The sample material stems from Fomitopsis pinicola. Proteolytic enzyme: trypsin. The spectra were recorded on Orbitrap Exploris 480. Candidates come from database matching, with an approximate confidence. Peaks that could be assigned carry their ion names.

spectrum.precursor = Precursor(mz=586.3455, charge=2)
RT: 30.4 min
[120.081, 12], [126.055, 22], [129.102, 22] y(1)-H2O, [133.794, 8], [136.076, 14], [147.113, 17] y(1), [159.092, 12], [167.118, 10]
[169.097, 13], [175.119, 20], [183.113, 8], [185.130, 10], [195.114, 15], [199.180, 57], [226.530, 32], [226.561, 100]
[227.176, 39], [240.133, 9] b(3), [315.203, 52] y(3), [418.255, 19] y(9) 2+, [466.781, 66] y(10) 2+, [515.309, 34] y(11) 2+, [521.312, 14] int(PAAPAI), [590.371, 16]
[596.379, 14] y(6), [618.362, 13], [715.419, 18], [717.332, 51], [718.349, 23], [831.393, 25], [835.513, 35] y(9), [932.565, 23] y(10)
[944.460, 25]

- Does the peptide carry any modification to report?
  No modifications to list.

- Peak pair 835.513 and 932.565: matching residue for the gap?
  Peak-to-peak difference 97.052; matches proline (P), residue mass 97.053.

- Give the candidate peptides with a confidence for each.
  - AAPPPAAPAIPAK (firm, 99%)

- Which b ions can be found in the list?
  b3.

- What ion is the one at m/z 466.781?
  The ion observed at m/z 466.781 is y(10) 2+. It represents the last 10 residues (PPAAPAIPAK), charge 2+.